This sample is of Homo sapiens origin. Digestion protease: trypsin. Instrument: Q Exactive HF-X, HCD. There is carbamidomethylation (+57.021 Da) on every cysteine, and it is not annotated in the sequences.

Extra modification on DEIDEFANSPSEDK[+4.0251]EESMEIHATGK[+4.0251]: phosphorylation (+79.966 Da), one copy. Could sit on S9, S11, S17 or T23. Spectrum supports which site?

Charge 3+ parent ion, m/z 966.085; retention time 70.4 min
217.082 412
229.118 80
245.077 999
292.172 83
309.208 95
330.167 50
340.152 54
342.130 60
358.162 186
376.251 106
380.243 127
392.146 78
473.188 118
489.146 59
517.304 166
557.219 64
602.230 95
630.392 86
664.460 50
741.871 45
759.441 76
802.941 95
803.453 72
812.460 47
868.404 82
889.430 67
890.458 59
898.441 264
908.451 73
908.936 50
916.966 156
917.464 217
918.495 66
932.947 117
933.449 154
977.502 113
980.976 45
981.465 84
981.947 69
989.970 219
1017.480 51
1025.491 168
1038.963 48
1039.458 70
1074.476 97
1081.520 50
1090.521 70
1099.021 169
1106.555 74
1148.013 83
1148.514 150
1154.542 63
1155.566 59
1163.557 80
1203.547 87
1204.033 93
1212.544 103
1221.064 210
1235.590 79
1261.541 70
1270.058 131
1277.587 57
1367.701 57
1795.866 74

DEIDEFANS[+79.9663]PSEDK[+4.0251]EESMEIHATGK[+4.0251], with S9 as the site. Looking at y16^2 at 898.441 and y16 at 1795.866, the match is with S9, not with S11. Take y16^2 at 898.441, y9 at 977.502 and y11 at 1235.590: this evidence fits S9 and not S17. ion(s): y4 at 380.243, y5 at 517.304 and y16^2 at 898.441 | fits: S9 | does not fit: T23.

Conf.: 98%
Peak identities:
y3	309.208
y4	380.243
y5	517.304
y6	630.392
y7	759.441
y8	890.458
y9	977.502
y10	1106.555
y11	1235.590
y12	1367.701
y13^2	741.871
y16	1795.866
y16^2	898.441
y17^2	981.947
y18^2	1038.963
y19^2	1074.476
y20^2	1148.013
y21^2	1212.544
y22^2	1270.058
b2	245.077
b3	358.162
b4	473.188
b5	602.230
y16-H2O^2	889.430
y17-H3PO4^2	932.947
y18-H3PO4^2	989.970
y19-H3PO4^2	1025.491
y20-H3PO4^2	1099.021
y21-H3PO4^2	1163.557
y21-H2O^2	1203.547
y21-NH3^2	1204.033
y22-H3PO4^2	1221.064
y22-NH3^2	1261.541
y23-H3PO4^2	1277.587
b3-H2O	340.152
a2	217.082
a3	330.167
int(ID)	229.118
int(DEF)	392.146
y17-H3PO4^2 isotope	933.449
y18^2 isotope	1039.458
y20^2 isotope	1148.514